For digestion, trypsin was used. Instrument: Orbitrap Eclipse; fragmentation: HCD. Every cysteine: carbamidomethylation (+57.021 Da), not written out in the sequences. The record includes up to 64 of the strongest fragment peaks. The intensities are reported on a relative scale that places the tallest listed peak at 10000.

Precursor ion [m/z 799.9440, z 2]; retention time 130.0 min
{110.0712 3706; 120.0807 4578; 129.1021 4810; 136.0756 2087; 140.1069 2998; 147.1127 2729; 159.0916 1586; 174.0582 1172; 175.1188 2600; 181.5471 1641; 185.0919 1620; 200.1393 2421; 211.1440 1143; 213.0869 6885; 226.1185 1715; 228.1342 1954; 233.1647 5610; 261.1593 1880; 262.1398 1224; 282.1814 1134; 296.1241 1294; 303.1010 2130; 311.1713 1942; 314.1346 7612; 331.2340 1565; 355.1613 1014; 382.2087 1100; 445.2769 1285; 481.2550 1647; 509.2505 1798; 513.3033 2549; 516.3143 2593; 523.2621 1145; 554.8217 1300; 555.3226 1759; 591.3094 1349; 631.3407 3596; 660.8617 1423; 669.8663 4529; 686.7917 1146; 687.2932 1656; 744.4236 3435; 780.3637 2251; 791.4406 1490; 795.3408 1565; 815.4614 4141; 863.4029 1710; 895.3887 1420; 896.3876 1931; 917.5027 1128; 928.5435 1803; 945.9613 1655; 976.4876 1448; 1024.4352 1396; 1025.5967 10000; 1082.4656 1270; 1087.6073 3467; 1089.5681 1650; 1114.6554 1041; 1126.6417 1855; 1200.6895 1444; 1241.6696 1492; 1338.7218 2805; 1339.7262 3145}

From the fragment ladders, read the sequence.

At charge 2+, a precursor m/z of 799.9440 gives a neutral mass of 1597.873 Da.

Beginning at water plus a proton (19.018), read the y ions from the C-terminus:
y1 147.1127: +128.0949 = K
y 331.2340: +184.1213 = possibly A + L/I
y 445.2769: +114.0429 = N
y 516.3143: +71.0374 = A
y 631.3407: +115.0264 = D
y 744.4236: +113.0829 = L/I
y 815.4614: +71.0378 = A
y 928.5435: +113.0821 = L/I
y 1025.5967: +97.0532 = P
y 1126.6417: +101.0450 = T
y 1241.6696: +115.0279 = D
y 1338.7218: +97.0522 = P
MH+ - last y ion: 260.16 = possibly F + L/I

Reading, N- to C-terminus: {260.16}PDTPLALDAN{184.1213}K (unresolved stretches are given as masses). Mass does not tell L from I, so L stands for either.

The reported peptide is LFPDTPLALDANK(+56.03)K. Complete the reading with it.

- LF: calculated 260.152, observed 260.16
- K(+56.03): calculated 184.121, observed 184.1213
Calculated mass 1597.872 Da; observed 1597.873 Da.

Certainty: 90%
Assigned peaks: 147.1127 -> y1+, 331.2340 -> y2+, 445.2769 -> y3+, 516.3143 -> y4+, 631.3407 -> y5+, 744.4236 -> y6+, 815.4614 -> y7+, 928.5435 -> y8+, 1025.5967 -> y9+, 513.3033 -> y9++, 1126.6417 -> y10+, 1241.6696 -> y11+, 1338.7218 -> y12+, 669.8663 -> y12++, 261.1593 -> b2+, 129.1021 -> y1-H2O+, 554.8217 -> y10-H2O++, 660.8617 -> y12-H2O++, 233.1647 -> a2+, 185.0919 -> int(PD-CO), 211.1440 -> int(PL), 213.0869 -> int(PD), 282.1814 -> int(PLA), 296.1241 -> int(PDT-H2O), 314.1346 -> int(PDT), 120.0807 -> immonium F, 555.3226 -> y10-H2O++ isotope, 1339.7262 -> y12+ isotope